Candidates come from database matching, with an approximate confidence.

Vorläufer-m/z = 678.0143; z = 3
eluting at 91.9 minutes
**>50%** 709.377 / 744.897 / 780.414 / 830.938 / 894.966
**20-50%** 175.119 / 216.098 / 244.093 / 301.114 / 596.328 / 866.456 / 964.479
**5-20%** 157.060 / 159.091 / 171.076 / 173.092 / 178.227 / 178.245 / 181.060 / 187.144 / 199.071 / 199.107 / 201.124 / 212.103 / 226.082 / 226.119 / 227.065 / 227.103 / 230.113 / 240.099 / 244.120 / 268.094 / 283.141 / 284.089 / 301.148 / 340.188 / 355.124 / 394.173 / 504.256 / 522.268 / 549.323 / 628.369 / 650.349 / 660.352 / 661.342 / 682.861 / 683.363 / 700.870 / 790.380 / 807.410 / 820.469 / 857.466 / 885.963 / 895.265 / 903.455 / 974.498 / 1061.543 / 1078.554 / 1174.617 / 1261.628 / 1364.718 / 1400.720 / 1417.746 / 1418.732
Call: NEGATAAPELSALEEAFRR
Estimated confidence: 99%
Not ruled out: none close
PTMs: none | Chemical formula: C86H138N26O31 | Calculated monoisotopic mass: 2031.0021 Da | Mass error: +9.3 ppm | Share of listed intensity explained: 77% | Bond coverage: 10 of 18 | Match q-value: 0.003 | Stretches of unproven order: N1-E2, P8-E9, L10-L13, A16-R18
Fragment ions: 173.092 is internal AT; 175.119 is y1; 199.107 is internal PE-CO; 201.124 is internal LS; 212.103 is internal GAT-H2O; 216.098 is a2; 226.082 is b2-H2O; 227.065 is b2-NH3; 227.103 is internal PE; 230.113 is internal GAT; 244.093 is b2; 284.089 is b3-NH3; 301.114 is b3; 301.148 is internal GATA; 340.188 is internal PEL; 355.124 is b4-NH3; 504.256 is internal EAFR; 549.323 is y4; 596.328 is y10^2; 660.352 is y5-H2O; 661.342 is y5-NH3; 700.870 is y12-NH3^2; 709.377 is y12^2; 744.897 is y13^2; 780.414 is y14^2; 790.380 is y6-NH3; 807.410 is y6; 830.938 is y15^2; 866.456 is y16^2; 885.963 is y17-H2O^2; 894.966 is y17^2; 974.498 is y8-NH3; 1061.543 is y9-NH3; 1174.617 is y10-NH3; 1400.720 is y12-NH3; 1417.746 is y12

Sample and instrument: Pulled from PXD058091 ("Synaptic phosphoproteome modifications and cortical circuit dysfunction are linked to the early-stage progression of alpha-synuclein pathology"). Origin (species): Mus musculus. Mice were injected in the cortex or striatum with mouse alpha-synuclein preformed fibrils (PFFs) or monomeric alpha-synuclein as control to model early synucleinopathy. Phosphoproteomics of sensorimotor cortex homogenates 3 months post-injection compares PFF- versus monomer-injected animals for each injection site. The protein sample was treated with trypsin for digestion. Data were collected with HCD fragmentation on Orbitrap Fusion Lumos.